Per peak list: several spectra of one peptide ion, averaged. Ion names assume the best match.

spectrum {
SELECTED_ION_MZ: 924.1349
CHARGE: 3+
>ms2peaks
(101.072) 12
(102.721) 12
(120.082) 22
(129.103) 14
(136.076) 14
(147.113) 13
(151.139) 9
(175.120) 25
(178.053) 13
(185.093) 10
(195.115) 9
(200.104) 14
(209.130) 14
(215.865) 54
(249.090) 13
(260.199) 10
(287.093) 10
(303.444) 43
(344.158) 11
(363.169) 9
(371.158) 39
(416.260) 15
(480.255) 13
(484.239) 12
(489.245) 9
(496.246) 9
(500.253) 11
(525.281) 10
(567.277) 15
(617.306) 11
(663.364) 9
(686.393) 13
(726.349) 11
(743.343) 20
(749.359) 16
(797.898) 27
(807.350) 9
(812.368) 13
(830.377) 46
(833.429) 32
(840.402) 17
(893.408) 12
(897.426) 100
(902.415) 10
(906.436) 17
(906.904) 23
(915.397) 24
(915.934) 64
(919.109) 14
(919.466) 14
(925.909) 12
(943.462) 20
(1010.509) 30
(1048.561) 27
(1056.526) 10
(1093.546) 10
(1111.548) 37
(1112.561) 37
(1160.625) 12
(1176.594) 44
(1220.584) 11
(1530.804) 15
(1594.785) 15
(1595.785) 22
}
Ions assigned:
175.120: y1 +R
416.260: y4 +GAL
726.349: y6 +YM[+15.9949]
840.402: y7 +N
897.426: y8 +G
1010.509: y9 +I
1111.548: y10 +T
749.359: y14^2
1594.785: y15 +P
797.898: y15^2
249.090: b2 +M[+15.9949]T
686.393: b6
833.429: b7 +F
489.245: b9^2 +SG
1048.561: b10 +A
1176.594: b11 +Q
1093.546: y10-18
1160.625: y11-64
1530.804: y15-64
185.093: b2-64
480.255: b9-18^2
344.158: int SGAQ
363.169: int FSGA
371.158: int PSGE
484.239: int PSGEL
101.072: imm(Q)
120.082: imm(F)
136.076: imm(Y)
1112.561: y10 isotope
1595.785: y15 isotope
Hits:
#1 M[+15.9949]TKPIVFSGAQPSGELTIGNYM[+15.9949]GALR	99%
Share of listed intensity explained: 53%
Protein: Tryptophan--tRNA ligase (trpS, P00954)
Position in protein: 1-26

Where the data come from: Biological source: Escherichia coli. The technique used to fragment the peptides was HCD.